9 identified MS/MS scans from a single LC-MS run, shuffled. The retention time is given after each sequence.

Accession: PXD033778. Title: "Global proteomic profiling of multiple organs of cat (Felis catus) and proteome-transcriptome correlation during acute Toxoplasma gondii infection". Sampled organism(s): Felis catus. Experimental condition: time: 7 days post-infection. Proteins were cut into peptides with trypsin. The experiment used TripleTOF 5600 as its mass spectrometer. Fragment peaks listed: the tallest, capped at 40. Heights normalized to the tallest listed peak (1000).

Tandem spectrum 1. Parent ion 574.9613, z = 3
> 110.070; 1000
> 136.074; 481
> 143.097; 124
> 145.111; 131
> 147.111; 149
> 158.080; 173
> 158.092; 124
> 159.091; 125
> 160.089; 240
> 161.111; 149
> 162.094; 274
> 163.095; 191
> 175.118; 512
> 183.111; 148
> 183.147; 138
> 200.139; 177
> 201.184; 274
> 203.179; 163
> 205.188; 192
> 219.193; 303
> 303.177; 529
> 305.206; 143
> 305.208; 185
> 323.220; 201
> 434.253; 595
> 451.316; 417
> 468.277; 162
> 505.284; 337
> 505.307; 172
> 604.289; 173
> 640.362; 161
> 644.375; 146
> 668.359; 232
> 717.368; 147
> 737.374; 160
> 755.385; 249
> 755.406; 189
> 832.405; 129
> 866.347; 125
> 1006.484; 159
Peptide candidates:
* [iTRAQ8plex]-EAYSHNLWDGAR (90%)
Explained peaks: 110.070 Imm-H, 434.253 b1, 303.177 y3, 175.118 y1, 136.074 Imm-Y, 505.284 b2, 755.385 b4, 668.359 b3, 604.289 y5, 640.362 a3, 737.374 b4-H2O, 1006.484 b6, 717.368 y6, 159.091 Imm-W, 158.092 y1-NH3
RT (min): 23.7

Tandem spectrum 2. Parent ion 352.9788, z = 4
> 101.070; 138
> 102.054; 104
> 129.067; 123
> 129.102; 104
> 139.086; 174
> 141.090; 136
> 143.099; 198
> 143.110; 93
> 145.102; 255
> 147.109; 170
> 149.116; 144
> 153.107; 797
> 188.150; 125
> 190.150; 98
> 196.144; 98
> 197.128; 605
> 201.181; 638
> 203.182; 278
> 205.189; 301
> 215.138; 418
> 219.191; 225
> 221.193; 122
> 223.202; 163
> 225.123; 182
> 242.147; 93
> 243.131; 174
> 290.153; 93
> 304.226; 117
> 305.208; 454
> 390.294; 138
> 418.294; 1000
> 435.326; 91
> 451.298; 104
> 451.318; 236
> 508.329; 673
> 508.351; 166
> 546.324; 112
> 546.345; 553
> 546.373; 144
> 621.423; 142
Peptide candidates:
* [iTRAQ8plex]-LQIELGK[iTRAQ8plex] (95%)
Explained peaks: 418.294 b1, 546.345 b2, 451.318 y1, 621.423 y3, 101.070 Imm-Q, 390.294 a1, 102.054 Imm-E
RT (min): 27.4

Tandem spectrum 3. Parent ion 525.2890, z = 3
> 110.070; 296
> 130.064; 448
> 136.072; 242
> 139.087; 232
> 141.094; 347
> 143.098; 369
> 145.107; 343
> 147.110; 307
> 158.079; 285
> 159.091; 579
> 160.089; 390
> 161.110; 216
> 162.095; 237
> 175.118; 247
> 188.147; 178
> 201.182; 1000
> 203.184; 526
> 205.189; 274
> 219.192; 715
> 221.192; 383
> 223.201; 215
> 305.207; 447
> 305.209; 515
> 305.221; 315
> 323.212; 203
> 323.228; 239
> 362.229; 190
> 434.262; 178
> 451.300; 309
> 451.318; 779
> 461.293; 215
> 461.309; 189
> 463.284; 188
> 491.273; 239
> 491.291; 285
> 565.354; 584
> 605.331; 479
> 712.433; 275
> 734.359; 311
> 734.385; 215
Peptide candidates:
* [iTRAQ8plex]-WNEQFNK[iTRAQ8plex] (98%)
Explained peaks: 451.318 y1, 565.354 y2, 159.091 Imm-W, 605.331 b2, 491.291 b1, 712.433 y3, 734.385 b3
RT (min): 24.2

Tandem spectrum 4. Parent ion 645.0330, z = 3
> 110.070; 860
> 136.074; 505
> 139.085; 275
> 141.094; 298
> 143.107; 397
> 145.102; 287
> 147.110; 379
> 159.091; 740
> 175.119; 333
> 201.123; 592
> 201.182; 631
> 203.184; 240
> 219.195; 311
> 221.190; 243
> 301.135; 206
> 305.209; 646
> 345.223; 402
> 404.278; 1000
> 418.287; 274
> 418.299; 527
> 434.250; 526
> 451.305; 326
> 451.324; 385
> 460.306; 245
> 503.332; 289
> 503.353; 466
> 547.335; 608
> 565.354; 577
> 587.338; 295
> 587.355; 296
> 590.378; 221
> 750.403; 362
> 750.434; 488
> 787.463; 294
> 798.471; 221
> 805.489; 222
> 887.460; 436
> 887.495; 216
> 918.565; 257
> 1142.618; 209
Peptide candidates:
* [iTRAQ8plex]-VVSQSLQHYLELGR (99%)
Explained peaks: 404.278 b1, 110.070 Imm-H, 136.074 Imm-Y, 503.353 b2, 887.460 y7, 345.223 y3, 750.403 y6, 175.119 y1, 587.355 y5, 787.463 b5-H2O, 918.565 b6, 590.378 b3
RT (min): 35.3

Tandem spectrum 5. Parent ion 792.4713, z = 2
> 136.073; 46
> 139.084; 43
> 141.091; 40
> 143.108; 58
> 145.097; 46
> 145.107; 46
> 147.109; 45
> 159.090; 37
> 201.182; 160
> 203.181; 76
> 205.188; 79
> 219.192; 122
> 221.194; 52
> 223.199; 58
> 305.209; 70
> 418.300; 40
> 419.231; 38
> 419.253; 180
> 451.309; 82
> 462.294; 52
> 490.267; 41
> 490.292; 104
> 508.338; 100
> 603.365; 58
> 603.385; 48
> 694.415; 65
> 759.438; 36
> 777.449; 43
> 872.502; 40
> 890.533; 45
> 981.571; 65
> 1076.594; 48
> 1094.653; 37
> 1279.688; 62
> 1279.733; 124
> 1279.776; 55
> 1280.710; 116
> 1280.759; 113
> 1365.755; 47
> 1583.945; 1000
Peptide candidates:
* [iTRAQ8plex]-NALSSLWGK[iTRAQ8plex] (99%)
Explained peaks: 1583.945 prec, 419.253 b1, 490.292 b2, 508.338 y2, 981.571 y6, 694.415 y3, 462.294 a2, 603.385 b3, 1076.594 b7, 890.533 b6, 777.449 b5, 872.502 b6-H2O, 1094.653 y7, 159.090 Imm-W, 759.438 b5-H2O
RT (min): 31.6

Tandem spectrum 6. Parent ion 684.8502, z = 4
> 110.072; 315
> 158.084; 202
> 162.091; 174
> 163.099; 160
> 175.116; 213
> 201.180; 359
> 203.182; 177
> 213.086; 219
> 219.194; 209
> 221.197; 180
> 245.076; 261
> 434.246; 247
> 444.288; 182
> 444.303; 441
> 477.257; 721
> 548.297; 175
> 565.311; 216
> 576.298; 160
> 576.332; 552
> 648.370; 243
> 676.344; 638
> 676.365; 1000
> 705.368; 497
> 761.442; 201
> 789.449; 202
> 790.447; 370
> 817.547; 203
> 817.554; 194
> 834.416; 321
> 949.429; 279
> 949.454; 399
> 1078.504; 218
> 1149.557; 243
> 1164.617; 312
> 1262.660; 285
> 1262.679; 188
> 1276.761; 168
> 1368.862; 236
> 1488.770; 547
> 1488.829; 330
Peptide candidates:
* [iTRAQ8plex]-GDVEEDEAVPDSEQDIK[iTRAQ8plex]PR (99%)
Explained peaks: 477.257 b2, 576.332 b3, 1488.770 y10, 705.368 b4, 834.416 b5, 949.429 b6, 1078.504 b7, 175.116 y1, 817.554 y4
RT (min): 22.0

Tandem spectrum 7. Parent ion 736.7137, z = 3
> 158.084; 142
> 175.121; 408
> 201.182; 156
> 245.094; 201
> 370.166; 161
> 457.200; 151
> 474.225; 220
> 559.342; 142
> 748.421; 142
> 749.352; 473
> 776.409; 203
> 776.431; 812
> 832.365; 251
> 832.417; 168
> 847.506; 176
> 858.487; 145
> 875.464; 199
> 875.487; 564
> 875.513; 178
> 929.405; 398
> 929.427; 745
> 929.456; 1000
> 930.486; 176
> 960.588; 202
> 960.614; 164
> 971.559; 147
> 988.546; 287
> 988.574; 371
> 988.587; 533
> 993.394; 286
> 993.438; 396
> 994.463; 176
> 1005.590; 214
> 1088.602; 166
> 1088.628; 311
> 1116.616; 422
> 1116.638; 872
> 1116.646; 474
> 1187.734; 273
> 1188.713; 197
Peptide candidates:
* [iTRAQ8plex]-RGEEVLQVPM[Oxidation]SSTSPDR (98%)
Explained peaks: 1116.638 b7, 776.431 b4, 875.487 b5, 749.352 y7, 175.121 y1, 993.438 y9, 988.574 b6, 474.225 y4, 960.588 a6, 370.166 y3-NH3, 457.200 y4-NH3, 971.559 b6-NH3
RT (min): 21.2

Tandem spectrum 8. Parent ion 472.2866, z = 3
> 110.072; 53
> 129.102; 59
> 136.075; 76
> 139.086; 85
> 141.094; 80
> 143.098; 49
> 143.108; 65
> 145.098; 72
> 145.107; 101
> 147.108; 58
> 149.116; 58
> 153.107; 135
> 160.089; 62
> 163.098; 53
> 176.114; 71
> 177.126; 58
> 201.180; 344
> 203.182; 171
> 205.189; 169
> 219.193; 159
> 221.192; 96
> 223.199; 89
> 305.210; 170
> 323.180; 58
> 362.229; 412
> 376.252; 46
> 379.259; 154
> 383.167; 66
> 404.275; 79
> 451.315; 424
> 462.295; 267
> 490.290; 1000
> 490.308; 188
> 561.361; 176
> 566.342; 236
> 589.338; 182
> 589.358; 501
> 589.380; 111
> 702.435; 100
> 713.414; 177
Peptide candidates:
* [iTRAQ8plex]-GQVLFDK[iTRAQ8plex] (99%)
Explained peaks: 490.290 b2, 589.358 b3, 451.315 y1, 362.229 b1, 462.295 a2, 566.342 y2, 713.414 y3, 561.361 a3, 305.210 tag ion, 702.435 b4
RT (min): 25.2

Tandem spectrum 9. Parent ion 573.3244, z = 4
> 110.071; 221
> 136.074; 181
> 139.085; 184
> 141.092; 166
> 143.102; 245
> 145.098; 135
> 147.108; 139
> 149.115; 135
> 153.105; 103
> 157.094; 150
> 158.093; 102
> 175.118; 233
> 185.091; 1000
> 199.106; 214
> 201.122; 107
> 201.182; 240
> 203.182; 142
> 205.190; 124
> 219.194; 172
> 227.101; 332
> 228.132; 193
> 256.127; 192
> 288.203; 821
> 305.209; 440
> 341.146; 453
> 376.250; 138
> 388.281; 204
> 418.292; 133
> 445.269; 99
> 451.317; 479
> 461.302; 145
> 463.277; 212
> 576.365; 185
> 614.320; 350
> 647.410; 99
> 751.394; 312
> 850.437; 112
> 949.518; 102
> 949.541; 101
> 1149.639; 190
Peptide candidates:
* [Acetyl]-AAAK[iTRAQ8plex]PENLSLVVHGPGDLR (99%)
Explained peaks: 185.091 b2, 288.203 y2, 341.146 internal PEN, 305.209 tag ion, 614.320 y6, 227.101 internal PE, 751.394 y7, 175.118 y1, 110.071 Imm-H, 199.106 internal PE-CO, 228.132 a3, 256.127 b3, 1149.639 y11, 157.094 a2, 850.437 y8, 201.122 internal LS, 949.518 y9, 158.093 y1-NH3
RT (min): 28.5